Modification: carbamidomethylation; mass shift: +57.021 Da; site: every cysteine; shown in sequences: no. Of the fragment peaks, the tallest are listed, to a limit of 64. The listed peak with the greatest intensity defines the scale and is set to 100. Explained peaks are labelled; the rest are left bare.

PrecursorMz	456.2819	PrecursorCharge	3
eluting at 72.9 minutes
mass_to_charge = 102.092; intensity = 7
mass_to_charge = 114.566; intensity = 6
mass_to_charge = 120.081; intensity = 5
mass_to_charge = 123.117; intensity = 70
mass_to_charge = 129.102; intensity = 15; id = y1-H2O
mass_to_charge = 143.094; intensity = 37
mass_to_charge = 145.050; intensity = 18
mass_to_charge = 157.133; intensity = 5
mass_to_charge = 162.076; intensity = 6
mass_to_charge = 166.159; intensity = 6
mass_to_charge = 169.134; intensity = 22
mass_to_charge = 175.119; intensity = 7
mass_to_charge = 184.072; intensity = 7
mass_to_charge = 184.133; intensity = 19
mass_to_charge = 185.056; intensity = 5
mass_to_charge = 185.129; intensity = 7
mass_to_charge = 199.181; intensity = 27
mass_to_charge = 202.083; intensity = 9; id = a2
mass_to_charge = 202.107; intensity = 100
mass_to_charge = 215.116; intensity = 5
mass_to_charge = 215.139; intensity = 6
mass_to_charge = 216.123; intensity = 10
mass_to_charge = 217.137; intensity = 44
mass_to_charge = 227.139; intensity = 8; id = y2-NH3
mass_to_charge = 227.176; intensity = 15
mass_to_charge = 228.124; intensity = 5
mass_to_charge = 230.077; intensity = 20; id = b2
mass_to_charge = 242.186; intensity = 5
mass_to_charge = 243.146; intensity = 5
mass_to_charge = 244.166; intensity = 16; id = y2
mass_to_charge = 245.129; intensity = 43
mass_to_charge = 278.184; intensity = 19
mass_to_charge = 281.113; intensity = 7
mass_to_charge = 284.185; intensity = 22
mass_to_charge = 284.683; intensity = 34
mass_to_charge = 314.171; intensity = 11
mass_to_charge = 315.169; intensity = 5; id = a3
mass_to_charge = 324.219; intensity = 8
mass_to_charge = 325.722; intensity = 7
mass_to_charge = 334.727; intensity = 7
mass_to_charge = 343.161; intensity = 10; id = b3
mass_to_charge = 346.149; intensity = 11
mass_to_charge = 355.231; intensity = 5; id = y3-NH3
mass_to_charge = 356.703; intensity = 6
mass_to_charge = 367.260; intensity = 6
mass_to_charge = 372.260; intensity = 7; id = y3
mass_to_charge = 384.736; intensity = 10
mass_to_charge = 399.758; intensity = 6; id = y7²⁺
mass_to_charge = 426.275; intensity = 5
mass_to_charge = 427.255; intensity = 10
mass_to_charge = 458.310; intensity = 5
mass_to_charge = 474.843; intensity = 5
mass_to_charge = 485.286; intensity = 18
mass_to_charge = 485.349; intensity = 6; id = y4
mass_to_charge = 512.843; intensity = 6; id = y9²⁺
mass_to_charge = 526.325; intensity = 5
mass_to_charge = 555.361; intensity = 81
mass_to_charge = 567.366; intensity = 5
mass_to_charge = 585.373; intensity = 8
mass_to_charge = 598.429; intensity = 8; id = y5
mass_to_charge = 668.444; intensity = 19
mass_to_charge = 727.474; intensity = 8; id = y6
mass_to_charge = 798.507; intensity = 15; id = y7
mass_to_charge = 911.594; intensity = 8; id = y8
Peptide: NDIILAELLKPK (confidence 90%)
Error: +0.5 ppm | Explained intensity: 16% | Backbone bonds with an ion: 9 of 11 | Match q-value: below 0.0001 | Stretches of unproven order: N1-D2, P11-K12

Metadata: Sample species: Ectocarpus siliculosus. Peptides were generated by digestion with trypsin. Fragmentation was carried out by HCD, with Q Exactive HF-X as the instrument.